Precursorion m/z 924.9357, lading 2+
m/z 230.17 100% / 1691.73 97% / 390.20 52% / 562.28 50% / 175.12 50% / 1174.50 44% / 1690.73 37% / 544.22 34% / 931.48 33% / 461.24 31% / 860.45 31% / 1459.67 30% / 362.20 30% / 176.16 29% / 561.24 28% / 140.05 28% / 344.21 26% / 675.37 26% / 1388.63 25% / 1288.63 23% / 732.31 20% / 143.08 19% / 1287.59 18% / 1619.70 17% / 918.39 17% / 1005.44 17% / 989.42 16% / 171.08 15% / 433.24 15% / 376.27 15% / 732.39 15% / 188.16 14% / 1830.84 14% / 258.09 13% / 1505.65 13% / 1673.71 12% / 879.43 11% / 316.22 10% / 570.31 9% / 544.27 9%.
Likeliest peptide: (+229.16)-C(+57.02)ATIGQAWGNPC(+57.02)ER
Confidence: almost certain
Formula: C74[13C]4H122N23[15N]O24S2 | Calculated mass: 1847.8610 Da | Intensity explained: 65% | Bond coverage: 10 of 13 | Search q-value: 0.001 | Protein match: Uncharacterized protein (NEMVEDRAFT_v1g11770, A7SBY8) | Position in protein: 27-40 | Taxon: Nematostella vectensis | Termini: one end was not made by the enzyme | Residues whose order the peaks leave open: G9-N10, P11-E13
Peak annotations: 175.12 y1, 230.17 tag ion, 258.09 int. PC(+57.02), 362.20 a1, 390.20 b1, 433.24 a2, 461.24 b2, 544.22 y4-17, 544.27 b3-18, 561.24 y4, 562.28 b3, 675.37 b4, 732.31 y6, 732.39 b5, 860.45 b6, 918.39 y7, 931.48 b7, 989.42 y8, 1174.50 y10, 1287.59 y11, 1288.63 b10, 1388.63 y12, 1459.67 y13

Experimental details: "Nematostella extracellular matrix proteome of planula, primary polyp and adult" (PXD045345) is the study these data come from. The biological source of the sample is Nematostella vectensis. Conditions of this sample: material: decellularized mesoglea (extracellular matrix). Cleaved with trypsin. Data acquired on Q Exactive.